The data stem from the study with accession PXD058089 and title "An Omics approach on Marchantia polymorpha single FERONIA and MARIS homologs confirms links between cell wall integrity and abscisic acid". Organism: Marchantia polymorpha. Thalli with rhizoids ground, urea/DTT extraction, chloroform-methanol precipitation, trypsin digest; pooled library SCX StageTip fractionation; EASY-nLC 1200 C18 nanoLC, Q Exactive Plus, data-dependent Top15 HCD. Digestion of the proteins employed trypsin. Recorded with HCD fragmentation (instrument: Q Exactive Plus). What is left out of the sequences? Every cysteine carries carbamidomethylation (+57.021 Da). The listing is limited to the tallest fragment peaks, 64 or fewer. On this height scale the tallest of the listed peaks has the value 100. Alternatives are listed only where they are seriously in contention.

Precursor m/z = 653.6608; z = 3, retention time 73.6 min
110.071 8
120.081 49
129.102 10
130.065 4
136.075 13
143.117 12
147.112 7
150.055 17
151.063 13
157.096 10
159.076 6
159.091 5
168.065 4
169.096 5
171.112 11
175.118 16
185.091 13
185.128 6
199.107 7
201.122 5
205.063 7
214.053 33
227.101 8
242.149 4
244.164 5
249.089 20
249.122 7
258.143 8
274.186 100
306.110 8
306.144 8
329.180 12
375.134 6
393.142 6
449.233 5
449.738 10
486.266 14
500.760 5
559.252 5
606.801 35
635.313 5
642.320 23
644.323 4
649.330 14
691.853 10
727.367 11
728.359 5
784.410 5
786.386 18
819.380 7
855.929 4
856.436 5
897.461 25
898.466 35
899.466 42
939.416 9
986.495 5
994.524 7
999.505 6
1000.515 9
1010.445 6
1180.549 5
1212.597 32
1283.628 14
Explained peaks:
imm H: 110.071
imm Y: 136.075
internal AV-28: 143.117
internal AP: 169.096
internal AV: 171.112
y1: 175.118
b2-64: 185.091
internal LA: 185.128
internal PE-28: 199.107
internal SL: 201.122
internal M(ox)G: 205.063
internal PE: 227.101
internal AVA: 242.149
b2: 249.089
internal GSL: 258.143
y2: 274.186
b3: 306.110
internal GSLA: 329.180
b4-18: 375.134
b4: 393.142
y4: 486.266
b6-18: 559.252
y10(2+): 606.801
y11(2+): 642.320
y5: 649.330
y12(2+): 691.853
y13(2+): 727.367
y6: 786.386
y7: 899.466
y8: 986.495
y10: 1212.597
y11: 1283.628
ID: TM(ox)GSLAVAPESLHYPDVR
Reliability: 99%
Other possibilities: n/a
Precursor mass error: +1.9 ppm
Intensity explained: 60%
Bonds covered: 14 of 17
Source protein: Prolyl endopeptidase (Mp_7g08530, A0AAF6BXG0)
Residues: 103-120
Species: Marchantia polymorpha